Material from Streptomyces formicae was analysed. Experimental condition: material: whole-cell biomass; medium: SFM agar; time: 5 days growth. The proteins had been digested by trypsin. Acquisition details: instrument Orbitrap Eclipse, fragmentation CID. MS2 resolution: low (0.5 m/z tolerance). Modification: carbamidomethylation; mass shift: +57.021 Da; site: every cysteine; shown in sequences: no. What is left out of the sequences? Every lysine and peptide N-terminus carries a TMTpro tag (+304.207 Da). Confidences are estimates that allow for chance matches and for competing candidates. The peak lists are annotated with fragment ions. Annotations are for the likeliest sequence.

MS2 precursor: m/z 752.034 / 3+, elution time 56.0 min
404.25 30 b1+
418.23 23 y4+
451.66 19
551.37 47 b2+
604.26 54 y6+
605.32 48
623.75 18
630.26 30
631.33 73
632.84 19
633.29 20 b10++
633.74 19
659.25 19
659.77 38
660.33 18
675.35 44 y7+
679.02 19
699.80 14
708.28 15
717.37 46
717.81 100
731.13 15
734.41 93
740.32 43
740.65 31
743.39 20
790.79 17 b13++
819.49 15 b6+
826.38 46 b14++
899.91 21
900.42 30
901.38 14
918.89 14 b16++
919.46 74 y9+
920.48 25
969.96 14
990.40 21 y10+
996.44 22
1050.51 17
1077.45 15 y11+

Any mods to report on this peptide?
No.

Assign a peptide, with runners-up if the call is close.
VFPGGGTEQSADEADATAAR 0.99

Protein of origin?
Xylose isomerase-like TIM barrel domain-containing protein (KY5_2900, A0A291Q8N4), residues 102 to 121.

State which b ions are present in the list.
b1, b2, b6, b10, b13, b14 and b16.

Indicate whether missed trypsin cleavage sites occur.
No.

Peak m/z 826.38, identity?
mz=826.38; ion=b14++; description=the first 14 residues (VFPGGGTEQSADEA), charge 2+